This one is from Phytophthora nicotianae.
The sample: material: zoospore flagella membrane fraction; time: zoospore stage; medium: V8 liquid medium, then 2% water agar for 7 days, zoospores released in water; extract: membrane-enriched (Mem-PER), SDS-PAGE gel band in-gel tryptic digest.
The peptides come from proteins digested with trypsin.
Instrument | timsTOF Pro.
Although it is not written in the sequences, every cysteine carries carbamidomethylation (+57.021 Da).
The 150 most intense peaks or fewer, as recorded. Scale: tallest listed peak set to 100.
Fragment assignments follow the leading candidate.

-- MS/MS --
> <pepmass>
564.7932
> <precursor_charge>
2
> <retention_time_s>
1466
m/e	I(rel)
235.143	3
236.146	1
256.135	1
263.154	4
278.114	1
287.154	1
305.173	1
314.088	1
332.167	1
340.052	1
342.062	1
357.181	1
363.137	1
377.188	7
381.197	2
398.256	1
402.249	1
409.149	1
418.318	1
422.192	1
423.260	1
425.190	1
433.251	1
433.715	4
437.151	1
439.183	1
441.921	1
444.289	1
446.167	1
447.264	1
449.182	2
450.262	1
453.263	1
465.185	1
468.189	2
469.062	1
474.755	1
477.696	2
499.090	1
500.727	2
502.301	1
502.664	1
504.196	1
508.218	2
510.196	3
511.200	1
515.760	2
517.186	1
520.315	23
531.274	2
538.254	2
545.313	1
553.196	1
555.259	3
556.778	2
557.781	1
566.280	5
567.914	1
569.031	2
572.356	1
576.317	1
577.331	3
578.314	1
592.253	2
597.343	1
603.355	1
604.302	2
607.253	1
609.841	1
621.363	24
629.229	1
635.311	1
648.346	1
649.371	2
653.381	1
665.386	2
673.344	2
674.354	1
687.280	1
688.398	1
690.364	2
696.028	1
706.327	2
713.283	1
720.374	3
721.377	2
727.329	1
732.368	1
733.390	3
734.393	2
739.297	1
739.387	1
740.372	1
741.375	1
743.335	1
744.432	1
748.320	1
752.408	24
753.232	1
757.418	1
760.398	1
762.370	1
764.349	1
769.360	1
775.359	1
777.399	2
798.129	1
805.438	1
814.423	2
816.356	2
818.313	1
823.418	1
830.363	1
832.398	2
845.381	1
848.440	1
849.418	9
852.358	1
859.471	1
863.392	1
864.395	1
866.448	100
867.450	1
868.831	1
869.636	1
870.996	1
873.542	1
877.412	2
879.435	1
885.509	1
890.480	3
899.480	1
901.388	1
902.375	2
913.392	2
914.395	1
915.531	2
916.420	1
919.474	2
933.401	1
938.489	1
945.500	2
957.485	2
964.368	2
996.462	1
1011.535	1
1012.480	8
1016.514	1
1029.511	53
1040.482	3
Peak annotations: y3+ +YLK at 423.260 | y4+ +P at 520.315 | y5+ +T at 621.363 | y6+ +M at 752.408 | y7+ +N at 866.448 | y8+ +Y at 1029.511 | b3+ +VYN at 377.188 | b4+ +M at 508.218 | b6+ +TP at 706.327 | y4-H2O+ at 502.301 | y5-H2O+ at 603.355 | y7-H2O+ at 848.440 | y7-NH3+ at 849.418 | y8-NH3+ at 1012.480 | b5-NH3+ at 592.253 | b7-NH3+ at 852.358 | a2+ at 235.143 | int(YN) at 278.114 | a2+ 13C at 236.146 | y7+ 13C at 867.450
Candidates:
#1 VYNMTPYLK | secure, 99%
Modified residues: none | Elemental formula: C53H81N11O14S | Calculated monoisotopic mass: 1127.5685 Da | Error: +2.9 ppm | Share of listed intensity explained: 59% | Cleavages seen: 6 of 8 | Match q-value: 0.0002